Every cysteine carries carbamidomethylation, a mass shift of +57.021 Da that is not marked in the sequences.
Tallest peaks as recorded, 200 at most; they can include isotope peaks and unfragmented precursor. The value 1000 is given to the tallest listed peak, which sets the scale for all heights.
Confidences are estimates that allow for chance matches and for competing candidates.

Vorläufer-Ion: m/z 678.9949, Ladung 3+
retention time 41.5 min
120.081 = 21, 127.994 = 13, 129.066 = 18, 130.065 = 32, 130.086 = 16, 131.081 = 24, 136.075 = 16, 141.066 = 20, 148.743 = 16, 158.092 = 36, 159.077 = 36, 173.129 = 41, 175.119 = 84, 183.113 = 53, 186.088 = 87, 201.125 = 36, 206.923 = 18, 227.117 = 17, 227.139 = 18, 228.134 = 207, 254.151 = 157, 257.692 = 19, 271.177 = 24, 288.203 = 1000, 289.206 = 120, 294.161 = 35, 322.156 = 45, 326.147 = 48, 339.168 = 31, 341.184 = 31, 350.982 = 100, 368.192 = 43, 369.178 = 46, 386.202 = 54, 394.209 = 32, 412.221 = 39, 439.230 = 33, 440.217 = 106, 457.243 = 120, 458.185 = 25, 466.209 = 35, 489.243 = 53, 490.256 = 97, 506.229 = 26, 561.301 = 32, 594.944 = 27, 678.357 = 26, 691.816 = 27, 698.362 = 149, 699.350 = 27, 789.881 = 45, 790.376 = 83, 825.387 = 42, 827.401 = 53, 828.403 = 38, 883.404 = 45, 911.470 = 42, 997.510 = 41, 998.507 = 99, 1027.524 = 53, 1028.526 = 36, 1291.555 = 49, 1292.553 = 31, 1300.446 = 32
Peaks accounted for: 129.066 internal AG; 131.081 a2; 136.075 immonium Y; 141.066 b2-H2O; 158.092 y1-NH3; 159.077 b2; 173.129 internal SL-CO; 175.119 y1; 183.113 internal SL-H2O; 186.088 internal NA; 201.125 internal SL; 228.134 internal LN; 254.151 b3-H2O; 271.177 y2-NH3; 288.203 y2; 289.206 y2 isotope; 368.192 b4-H2O; 369.178 b4-NH3; 386.202 b4; 439.230 b5-H2O; 440.217 b5-NH3; 457.243 b5; 490.256 y4; 561.301 y5; 698.362 y6; 789.881 y14(2+); 790.376 y14(2+) isotope; 825.387 y15(2+); 827.401 y7; 828.403 y7 isotope; 1027.524 y9; 1028.526 y9 isotope
Candidate peptides:
  ASLNAGETTYSLEHASDLR (0.99)
PTMs: none
Elemental formula: C85H135N25O33
Theoretical neutral mass: 2033.9654 Da
Precursor mass error: -1.2 ppm
Matched intensity: 73%
Protein's organism: Homo sapiens
Order not shown by the fragments: A1-S2, L3-N4, G6-Y10, S11-L12, S16-D17

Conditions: Sample source (organism): Homo sapiens. Fragmented by HCD.